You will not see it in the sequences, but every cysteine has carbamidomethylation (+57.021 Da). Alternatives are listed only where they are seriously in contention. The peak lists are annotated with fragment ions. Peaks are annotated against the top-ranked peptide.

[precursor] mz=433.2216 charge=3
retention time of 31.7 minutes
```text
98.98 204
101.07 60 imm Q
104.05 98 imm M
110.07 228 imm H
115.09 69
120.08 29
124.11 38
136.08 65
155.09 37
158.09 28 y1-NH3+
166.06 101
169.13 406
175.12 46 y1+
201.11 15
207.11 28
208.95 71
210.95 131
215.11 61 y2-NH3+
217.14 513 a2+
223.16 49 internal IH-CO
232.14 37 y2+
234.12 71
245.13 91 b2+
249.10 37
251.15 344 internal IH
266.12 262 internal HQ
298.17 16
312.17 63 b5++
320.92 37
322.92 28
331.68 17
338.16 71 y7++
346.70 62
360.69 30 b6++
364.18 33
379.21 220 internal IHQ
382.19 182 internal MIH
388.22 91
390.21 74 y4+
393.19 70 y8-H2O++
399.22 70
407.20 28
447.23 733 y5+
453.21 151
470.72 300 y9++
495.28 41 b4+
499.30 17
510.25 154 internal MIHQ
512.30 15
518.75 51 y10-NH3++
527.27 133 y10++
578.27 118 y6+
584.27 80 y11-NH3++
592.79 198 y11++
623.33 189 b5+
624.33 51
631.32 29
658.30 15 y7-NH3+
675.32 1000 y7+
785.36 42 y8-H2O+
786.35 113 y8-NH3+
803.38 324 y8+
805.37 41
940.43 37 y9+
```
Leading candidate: IMIHQPMGGTGR
Assignment confidence: very high, 99%
Next best: none close
Modifications: none
Formula: C54H92N18O15S2
Monoisotopic mass: 1296.6431 Da
Error: -0.1 ppm
Bonds covered: 10 of 11
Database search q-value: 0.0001
Protein match: Probable ATP-dependent Clp protease proteolytic subunit 3 (clpP3, P74467)
Protein's organism: Synechocystis sp.
Measured neutral mass: 1296.643 Da

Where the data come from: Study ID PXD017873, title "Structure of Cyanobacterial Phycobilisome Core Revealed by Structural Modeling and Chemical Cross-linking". The material is from Synechocystis sp. PCC 6803 substr. GT-S. Sample details: treatment: BS3 chemical cross-linking. Digested with trypsin. Mass spectrometer used: Q Exactive HF.